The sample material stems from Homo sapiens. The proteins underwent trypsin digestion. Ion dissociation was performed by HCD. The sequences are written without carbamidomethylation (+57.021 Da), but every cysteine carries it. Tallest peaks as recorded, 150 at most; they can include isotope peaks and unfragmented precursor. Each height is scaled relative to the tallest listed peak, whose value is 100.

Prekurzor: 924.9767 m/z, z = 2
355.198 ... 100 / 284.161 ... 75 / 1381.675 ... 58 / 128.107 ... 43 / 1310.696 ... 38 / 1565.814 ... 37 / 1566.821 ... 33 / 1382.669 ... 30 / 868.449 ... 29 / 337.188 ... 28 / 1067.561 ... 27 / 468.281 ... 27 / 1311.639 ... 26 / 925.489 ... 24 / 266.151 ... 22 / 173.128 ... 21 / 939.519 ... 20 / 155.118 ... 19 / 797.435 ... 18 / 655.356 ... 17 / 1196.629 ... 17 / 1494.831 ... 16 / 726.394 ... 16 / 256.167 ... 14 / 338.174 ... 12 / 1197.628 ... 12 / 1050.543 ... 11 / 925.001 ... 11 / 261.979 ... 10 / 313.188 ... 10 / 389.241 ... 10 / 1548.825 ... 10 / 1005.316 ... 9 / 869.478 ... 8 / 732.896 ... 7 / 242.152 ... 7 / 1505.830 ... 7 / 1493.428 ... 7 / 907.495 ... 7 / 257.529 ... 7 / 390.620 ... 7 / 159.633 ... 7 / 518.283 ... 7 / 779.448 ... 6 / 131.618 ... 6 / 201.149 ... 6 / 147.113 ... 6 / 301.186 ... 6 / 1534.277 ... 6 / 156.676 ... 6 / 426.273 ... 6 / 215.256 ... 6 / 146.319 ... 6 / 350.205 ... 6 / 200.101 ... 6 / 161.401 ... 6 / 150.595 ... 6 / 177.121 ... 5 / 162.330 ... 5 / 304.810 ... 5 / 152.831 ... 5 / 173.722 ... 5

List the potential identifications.
  [Acetyl]-LQALANEQAAAAHELEK (prob. 99%)

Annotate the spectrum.
a1 = 128.107; y1 = 147.113; internal QA = 200.101; a2 = 256.167; b2-H2O = 266.151; b2 = 284.161; internal QAL = 313.188; b3-H2O = 337.188; b3-NH3 = 338.174; b3 = 355.198; y3 = 389.241; b4 = 468.281; y4 = 518.283; y8 = 868.449; y10 = 1067.561; y13 = 1381.675; y13 13C = 1382.669; y15 = 1565.814; y15 13C = 1566.821

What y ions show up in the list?
y1, y3, y4, y8, y10, y13 and y15.